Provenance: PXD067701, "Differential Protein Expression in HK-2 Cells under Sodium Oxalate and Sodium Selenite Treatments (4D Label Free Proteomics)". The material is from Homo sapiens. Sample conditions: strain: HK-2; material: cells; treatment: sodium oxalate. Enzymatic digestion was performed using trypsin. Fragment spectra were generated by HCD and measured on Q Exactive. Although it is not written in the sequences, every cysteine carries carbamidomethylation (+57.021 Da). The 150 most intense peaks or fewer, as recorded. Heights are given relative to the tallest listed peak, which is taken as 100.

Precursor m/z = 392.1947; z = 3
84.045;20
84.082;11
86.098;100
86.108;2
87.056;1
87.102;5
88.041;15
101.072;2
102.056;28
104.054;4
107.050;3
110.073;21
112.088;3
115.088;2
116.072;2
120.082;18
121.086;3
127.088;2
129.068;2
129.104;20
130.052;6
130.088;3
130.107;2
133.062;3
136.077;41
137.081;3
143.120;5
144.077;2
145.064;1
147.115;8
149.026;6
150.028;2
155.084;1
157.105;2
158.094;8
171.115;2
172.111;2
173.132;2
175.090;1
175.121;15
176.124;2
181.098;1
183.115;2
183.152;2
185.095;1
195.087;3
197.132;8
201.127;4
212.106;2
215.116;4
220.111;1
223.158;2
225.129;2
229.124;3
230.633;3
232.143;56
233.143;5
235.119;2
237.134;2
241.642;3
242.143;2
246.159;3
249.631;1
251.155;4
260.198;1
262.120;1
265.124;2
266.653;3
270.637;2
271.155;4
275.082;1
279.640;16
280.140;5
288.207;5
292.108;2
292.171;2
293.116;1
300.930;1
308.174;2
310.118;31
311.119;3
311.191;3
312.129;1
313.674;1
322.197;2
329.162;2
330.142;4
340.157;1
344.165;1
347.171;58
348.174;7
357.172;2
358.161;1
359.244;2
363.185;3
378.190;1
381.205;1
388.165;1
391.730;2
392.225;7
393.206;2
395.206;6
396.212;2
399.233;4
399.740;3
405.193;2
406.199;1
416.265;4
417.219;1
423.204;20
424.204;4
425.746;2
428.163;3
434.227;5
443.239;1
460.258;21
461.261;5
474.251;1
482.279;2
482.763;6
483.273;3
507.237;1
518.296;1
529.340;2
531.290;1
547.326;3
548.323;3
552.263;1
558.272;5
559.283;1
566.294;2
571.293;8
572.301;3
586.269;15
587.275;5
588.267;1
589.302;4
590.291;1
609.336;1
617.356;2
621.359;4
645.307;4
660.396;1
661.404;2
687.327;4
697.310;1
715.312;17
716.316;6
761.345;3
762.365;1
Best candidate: DGHLYELDGR, probability 0.99
PTMs: none | Molecular formula: C50H75N15O18 | Matched intensity: 64% | Bond coverage: 7 of 9 | Precursor neutral mass: 1173.562 Da
Explained peaks: y1 (175.121), y2 (232.143), y3 (347.171), y4 (460.258), y4 2+ (230.633), y5 (589.302), b3 (310.118), b4 (423.204), b4 2+ (212.106), b5 (586.269), b6 (715.312), b6 2+ (358.161), y1-NH3 (158.094), y2-NH3 (215.116), y3-H2O (329.162), y3-NH3 (330.142), y5-H2O (571.293), b3-H2O (292.108), b4-H2O (405.193), a1 (88.041), a2 (145.064), a4 (395.206), a5 (558.272), int(HL-CO) (223.158), int(HL) (251.155), int(YE) (293.116), int(GHL) (308.174), Imm-E-H2O (84.045), Imm-L/I (86.098), Imm-E (102.056), Imm-H (110.073), Imm-R-NH3 (112.088), Imm-Y (136.077), Imm-L/I isotope (87.102), Imm-Y isotope (137.081), y1 isotope (176.124), b3 isotope (311.119), y3 isotope (348.174), a4 isotope (396.212), b4 isotope (424.204), y4 isotope (461.261), y5-H2O isotope (572.301), b5 isotope (587.275), b6 isotope (716.316)